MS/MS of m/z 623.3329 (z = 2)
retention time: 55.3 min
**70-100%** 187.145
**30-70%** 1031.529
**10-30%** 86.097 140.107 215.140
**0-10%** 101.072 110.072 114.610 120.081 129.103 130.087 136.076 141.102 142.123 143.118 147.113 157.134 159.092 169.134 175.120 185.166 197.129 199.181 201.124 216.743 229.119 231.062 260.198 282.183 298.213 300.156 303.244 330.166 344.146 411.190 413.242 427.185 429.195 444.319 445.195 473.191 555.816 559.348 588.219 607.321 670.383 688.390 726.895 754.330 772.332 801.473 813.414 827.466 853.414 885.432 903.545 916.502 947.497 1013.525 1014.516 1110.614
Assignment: TIDDLEDK[Propionyl]LK [90%]
Formula: C54H92N12O21 | Precursor mass error: +1.0 ppm | Explained intensity: 75% | Bond coverage: 8 of 9 | Protein: Isoform 2 of Tropomyosin alpha-3 chain (TPM3, P06753-2) | Residues: 216-225 | Stretches of unproven order: T1-I2
Fragment matches:
147.113  y1
260.198  y2
444.319  y3
559.348  y4
688.390  y5
801.473  y6
916.502  y7
1031.529  y8
215.140  b2
330.166  b3
445.195  b4
129.103  y1-18
130.087  y1-17
670.383  y5-18
1013.525  y8-18
197.129  b2-18
427.185  b4-18
187.145  a2
201.124  internal ID-28
229.119  internal ID
231.062  internal DD
298.213  internal K[Propionyl]L
300.156  internal DK[Propionyl]
344.146  internal IDD
413.242  internal DK[Propionyl]L
473.191  internal DDLE
86.097  immonium L/I

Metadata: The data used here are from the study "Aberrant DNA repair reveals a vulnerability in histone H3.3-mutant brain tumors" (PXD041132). This one is from Homo sapiens. Experimental condition: strain: U2OS; material: cells (histone gel bands from total extract). Digestion was done with trypsin. Instrument = Q Exactive HF; fragmentation = HCD.